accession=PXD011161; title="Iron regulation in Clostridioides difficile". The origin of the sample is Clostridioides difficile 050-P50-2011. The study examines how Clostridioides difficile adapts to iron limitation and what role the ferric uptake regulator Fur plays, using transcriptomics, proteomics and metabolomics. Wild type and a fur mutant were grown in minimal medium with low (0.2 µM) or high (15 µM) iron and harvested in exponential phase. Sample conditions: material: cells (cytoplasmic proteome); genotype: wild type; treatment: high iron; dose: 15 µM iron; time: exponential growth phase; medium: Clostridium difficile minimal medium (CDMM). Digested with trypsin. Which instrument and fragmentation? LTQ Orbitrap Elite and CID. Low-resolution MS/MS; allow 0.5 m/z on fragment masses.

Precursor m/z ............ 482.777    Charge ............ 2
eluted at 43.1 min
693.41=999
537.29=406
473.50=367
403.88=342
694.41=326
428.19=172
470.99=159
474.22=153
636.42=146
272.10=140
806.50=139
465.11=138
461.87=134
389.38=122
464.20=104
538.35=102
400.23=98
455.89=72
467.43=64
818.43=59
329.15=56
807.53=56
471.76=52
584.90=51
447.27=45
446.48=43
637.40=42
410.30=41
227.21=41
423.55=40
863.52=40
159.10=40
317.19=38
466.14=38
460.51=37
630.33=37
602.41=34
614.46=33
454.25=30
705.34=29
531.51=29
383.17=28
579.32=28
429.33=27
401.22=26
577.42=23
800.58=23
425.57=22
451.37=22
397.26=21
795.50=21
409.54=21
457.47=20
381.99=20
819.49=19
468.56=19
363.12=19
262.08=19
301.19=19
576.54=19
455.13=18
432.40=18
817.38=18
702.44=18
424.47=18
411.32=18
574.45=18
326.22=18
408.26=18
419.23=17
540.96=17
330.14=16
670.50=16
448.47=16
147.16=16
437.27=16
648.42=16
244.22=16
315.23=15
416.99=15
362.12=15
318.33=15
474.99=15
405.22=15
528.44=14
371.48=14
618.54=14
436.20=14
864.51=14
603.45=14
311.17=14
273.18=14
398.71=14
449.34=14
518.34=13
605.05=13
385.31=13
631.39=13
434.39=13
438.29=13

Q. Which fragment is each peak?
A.
317.19 → y3
537.29 → y5
636.42 → y6
693.41 → y7
806.50 → y8
403.88 → y8^2
863.52 → y9
159.10 → b2
272.10 → b3
329.15 → b4
428.19 → b5
705.34 → b8
818.43 → b9
410.30 → b5-H2O
630.33 → b7-H2O
400.23 → a5
473.50 → prec-H2O^2
429.33 → b5 iso1
538.35 → y5 iso1
631.39 → b7-H2O iso1
637.40 → y6 iso1
694.41 → y7 iso1
807.53 → y8 iso1
819.49 → b9 iso1
864.51 → y9 iso1

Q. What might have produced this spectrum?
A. TGIGVGYGIK (prob. 0.99)